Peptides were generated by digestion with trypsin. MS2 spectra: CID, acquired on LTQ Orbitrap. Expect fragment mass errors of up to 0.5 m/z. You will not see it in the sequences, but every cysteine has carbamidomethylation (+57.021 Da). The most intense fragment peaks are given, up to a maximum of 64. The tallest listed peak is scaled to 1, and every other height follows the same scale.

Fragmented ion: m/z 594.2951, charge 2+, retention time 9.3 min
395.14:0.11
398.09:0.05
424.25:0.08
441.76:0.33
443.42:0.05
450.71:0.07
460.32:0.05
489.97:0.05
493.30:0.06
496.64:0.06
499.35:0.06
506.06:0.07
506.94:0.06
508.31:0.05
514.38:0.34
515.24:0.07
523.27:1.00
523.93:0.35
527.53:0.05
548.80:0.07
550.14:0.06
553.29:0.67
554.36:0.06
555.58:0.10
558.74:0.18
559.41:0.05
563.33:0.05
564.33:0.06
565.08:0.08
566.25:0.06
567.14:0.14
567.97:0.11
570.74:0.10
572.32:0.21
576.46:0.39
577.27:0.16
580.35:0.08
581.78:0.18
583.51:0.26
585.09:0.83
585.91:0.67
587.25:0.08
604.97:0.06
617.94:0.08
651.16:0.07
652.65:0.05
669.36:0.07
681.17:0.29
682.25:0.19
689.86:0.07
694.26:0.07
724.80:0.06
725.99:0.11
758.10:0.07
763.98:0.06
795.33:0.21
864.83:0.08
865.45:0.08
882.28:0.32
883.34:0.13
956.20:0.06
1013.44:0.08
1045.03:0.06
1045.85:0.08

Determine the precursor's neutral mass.
1186.576 Da, i.e. (m/z − 1.00728) × 2.

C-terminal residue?
The residue is arginine (R).

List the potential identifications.
AAYSNKGTYGR
Confidence in the match: very strong, 99%
Lower-ranked matches: n/a

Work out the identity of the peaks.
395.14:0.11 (y3)
398.09:0.05 (?)
424.25:0.08 (?)
441.76:0.33 (y8 2+)
443.42:0.05 (?)
450.71:0.07 (?)
460.32:0.05 (?)
489.97:0.05 (?)
493.30:0.06 (?)
496.64:0.06 (?)
499.35:0.06 (?)
506.06:0.07 (?)
506.94:0.06 (?)
508.31:0.05 (?)
514.38:0.34 (?)
515.24:0.07 (?)
523.27:1.00 (y9 2+)
523.93:0.35 (?)
527.53:0.05 (?)
548.80:0.07 (?)
550.14:0.06 (?)
553.29:0.67 (y5)
554.36:0.06 (y5 isotope)
555.58:0.10 (?)
558.74:0.18 (y10 2+)
559.41:0.05 (?)
563.33:0.05 (?)
564.33:0.06 (?)
565.08:0.08 (?)
566.25:0.06 (?)
567.14:0.14 (?)
567.97:0.11 (?)
570.74:0.10 (?)
572.32:0.21 (?)
576.46:0.39 (?)
577.27:0.16 (?)
580.35:0.08 (?)
581.78:0.18 (?)
583.51:0.26 (?)
585.09:0.83 (precursor-H2O 2+)
585.91:0.67 (?)
587.25:0.08 (?)
604.97:0.06 (?)
617.94:0.08 (?)
651.16:0.07 (?)
652.65:0.05 (?)
669.36:0.07 (?)
681.17:0.29 (y6)
682.25:0.19 (?)
689.86:0.07 (?)
694.26:0.07 (?)
724.80:0.06 (?)
725.99:0.11 (?)
758.10:0.07 (?)
763.98:0.06 (?)
795.33:0.21 (y7)
864.83:0.08 (?)
865.45:0.08 (?)
882.28:0.32 (y8)
883.34:0.13 (y8 isotope)
956.20:0.06 (?)
1013.44:0.08 (b10)
1045.03:0.06 (?)
1045.85:0.08 (?)

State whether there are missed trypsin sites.
No cut occurred after K6, so the count is 1.

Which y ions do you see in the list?
y3, y5, y6, y7, y8, y9 and y10.